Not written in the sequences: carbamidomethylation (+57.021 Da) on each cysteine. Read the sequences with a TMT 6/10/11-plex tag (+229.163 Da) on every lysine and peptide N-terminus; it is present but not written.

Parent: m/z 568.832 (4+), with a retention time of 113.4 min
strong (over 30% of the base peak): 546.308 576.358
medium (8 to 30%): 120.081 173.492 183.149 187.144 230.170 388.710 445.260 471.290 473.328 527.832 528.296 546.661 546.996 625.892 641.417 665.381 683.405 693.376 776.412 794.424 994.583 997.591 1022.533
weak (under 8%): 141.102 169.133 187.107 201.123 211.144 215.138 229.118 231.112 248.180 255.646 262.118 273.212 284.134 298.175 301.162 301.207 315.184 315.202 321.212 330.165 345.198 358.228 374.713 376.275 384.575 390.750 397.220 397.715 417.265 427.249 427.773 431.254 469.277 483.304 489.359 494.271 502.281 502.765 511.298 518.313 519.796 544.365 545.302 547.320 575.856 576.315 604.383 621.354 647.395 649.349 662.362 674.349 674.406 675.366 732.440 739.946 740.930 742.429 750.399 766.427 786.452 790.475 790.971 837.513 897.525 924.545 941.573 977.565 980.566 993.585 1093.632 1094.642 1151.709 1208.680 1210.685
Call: AGSTFTIDVPISGRPAPK 0.99
Explained intensity: 77%
Order taken from the database: G13-R14
Assigned peaks:
120.08,Imm-F
183.15,int(PI-CO)
187.14,int(TI-CO)
201.12,int(IS)
211.14,int(PI)
215.14,int(TI)
229.12,int(ID)
230.17,tag ion
273.21,a1
298.18,int(PIS)
301.16,int(SGR)
301.21,b1
321.21,y4 2+
330.17,int(TID)
358.23,b2
376.28,y1
384.58,y9 3+
390.75,y5-NH3 2+
417.27,a3
427.25,b3-H2O
427.77,y6 2+
445.26,b3
471.29,y7 2+
473.33,y2
511.30,int(PISGR)
518.31,a4
527.83,y8 2+
528.30,b4-H2O
544.37,y3
546.31,b4
576.36,y9 2+
625.89,y10 2+
641.42,y4
665.38,a5
674.41,y11-H2O 2+
675.37,b5-H2O
683.41,y11 2+
693.38,b5
739.95,y12 2+
766.43,a6
776.41,b6-H2O
790.48,y13 2+
790.97,y13 2+ isotope
794.42,b6
837.51,y6-NH3
924.55,y7-NH3
941.57,y7
1022.53,b8
1151.71,y9

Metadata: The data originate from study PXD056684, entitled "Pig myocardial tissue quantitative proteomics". organism=Sus scrofa domesticus. Conditions of this sample: strain: Large White; material: myocardial tissue. The proteins underwent trypsin digestion. Mass spectrometer Orbitrap Fusion, fragmentation HCD.